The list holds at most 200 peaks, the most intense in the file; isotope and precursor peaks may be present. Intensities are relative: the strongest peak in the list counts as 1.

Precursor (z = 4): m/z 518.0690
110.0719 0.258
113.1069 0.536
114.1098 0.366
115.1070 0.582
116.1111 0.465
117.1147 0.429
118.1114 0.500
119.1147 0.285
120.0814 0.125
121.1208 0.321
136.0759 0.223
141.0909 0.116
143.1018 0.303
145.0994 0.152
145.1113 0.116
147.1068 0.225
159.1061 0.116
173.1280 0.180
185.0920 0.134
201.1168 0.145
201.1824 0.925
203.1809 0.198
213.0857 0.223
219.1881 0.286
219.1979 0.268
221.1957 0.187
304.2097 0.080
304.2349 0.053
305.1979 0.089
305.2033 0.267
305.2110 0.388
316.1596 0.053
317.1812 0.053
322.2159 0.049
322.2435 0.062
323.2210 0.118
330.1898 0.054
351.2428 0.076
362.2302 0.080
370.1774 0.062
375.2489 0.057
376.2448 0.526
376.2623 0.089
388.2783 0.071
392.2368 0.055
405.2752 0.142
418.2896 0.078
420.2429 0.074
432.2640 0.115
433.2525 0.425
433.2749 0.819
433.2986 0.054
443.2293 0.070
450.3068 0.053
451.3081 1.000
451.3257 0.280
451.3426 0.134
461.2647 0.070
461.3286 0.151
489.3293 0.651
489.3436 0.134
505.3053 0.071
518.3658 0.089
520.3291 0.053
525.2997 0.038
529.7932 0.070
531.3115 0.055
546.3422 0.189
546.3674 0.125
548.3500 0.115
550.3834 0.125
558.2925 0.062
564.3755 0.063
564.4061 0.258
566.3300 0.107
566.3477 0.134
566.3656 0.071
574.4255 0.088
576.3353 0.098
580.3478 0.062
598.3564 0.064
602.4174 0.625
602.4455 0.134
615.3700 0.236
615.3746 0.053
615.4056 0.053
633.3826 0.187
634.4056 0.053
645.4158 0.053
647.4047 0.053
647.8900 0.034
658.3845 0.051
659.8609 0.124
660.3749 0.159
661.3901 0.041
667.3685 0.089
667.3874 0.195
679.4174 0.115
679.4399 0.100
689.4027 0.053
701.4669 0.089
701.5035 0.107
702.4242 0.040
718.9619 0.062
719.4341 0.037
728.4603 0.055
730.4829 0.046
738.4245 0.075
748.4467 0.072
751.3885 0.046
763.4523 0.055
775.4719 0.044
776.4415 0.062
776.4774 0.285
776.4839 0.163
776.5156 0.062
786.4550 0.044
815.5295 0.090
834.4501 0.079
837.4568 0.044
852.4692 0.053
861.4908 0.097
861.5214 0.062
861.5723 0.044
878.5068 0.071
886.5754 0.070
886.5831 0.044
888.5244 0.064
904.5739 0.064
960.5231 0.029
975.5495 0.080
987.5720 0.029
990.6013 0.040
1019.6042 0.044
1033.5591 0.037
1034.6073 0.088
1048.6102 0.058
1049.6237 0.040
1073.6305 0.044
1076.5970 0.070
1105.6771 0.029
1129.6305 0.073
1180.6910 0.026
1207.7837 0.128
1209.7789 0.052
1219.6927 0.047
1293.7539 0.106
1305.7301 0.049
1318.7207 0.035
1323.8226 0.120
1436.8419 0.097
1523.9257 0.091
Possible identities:
1. (itraq8)-QISIDK(itraq8)PDIK(itraq8) 0.99
Formula: C72[13C]21H161N22[15N]3O26 | Calculated mass: 2068.2660 Da | Bond coverage: 9 of 9 | Observed mass: 2068.247 Da
Assigned peaks:
y1	451.3257
y2	564.4061
y3	679.4399
y4	776.4839
y6	1323.8226
y7^2	718.9619
y8	1523.9257
y9^3	546.3422
b1	433.2749
b2	546.3674
b3	633.3826
b5	861.4908
b6^2	647.4047
b3-H2O	615.3700
b4-H2O	728.4603
a1	405.2752
reporter ion	113.1069
reporter ion	114.1098
reporter ion	115.1070
reporter ion	116.1111
reporter ion	117.1147
reporter ion	118.1114
reporter ion	119.1147
reporter ion	121.1208

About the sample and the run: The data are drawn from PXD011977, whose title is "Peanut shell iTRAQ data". The origin of the sample is Arachis hypogaea. Conditions of this sample: run type: fraction series; material: shell; extract: high-pH reversed-phase peptide fraction; itraq channels: mixed treatment conditions. Peptides were generated by digestion with trypsin. The experiment used TripleTOF 5600 as its mass spectrometer.